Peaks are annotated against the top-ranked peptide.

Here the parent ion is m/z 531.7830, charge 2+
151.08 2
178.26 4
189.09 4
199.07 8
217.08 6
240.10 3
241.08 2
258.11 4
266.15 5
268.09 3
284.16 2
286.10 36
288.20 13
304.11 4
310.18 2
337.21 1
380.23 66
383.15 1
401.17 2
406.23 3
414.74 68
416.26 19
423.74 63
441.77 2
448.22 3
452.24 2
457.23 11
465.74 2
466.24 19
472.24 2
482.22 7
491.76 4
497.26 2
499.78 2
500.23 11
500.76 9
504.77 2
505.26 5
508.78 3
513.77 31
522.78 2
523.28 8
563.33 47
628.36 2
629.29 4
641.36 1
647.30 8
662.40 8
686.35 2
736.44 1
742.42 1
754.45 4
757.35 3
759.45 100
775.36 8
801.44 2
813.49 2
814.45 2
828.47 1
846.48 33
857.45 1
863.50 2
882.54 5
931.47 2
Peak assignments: {"a2": 189.09, "b2-H2O": 199.07, "b2": 217.08, "internal SPV-H2O": 266.15, "internal SPV": 284.16, "b3-H2O": 286.10, "y2": 288.20, "b3": 304.11, "y6^2": 380.23, "b4-H2O": 383.15, "b4": 401.17, "y7-H2O^2": 414.74, "y3": 416.26, "y7^2": 423.74, "b8-H2O^2": 457.23, "b8^2": 466.24, "a5": 472.24, "b5-H2O": 482.22, "b5": 500.23, "precursor-H2O^2": 522.78, "y4": 563.33, "internal PVFQR": 628.36, "b6-H2O": 629.29, "b6": 647.30, "y5": 662.40, "y6-NH3": 742.42, "b7-H2O": 757.35, "y6": 759.45, "b7": 775.36, "y7-H2O": 828.47, "y7": 846.48, "b8": 931.47}
Peptide: DTSPVFQRL
Estimated confidence: confident
Other candidates: n/a
Modifications: none; Chemical formula: C47H75N13O15; Calculated monoisotopic mass: 1061.5506 Da; Explained intensity: 83%; Backbone bonds with an ion: 7 of 8; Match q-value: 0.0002; Protein: Midasin (MDN1, Q9NU22); Protein's organism: Homo sapiens; Order taken from the database: D1-T2

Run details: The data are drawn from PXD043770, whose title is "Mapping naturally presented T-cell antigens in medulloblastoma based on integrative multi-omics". The sample was obtained from Homo sapiens. Recorded for this sample: material: brain tumor tissue; clinical group: medulloblastoma; extract: HLA class I immunoprecipitation (W6/32). A protease was not used on the sample before the peptides were measured. The mass spectrometer used was Orbitrap Fusion Lumos, with CID as the fragmentation method.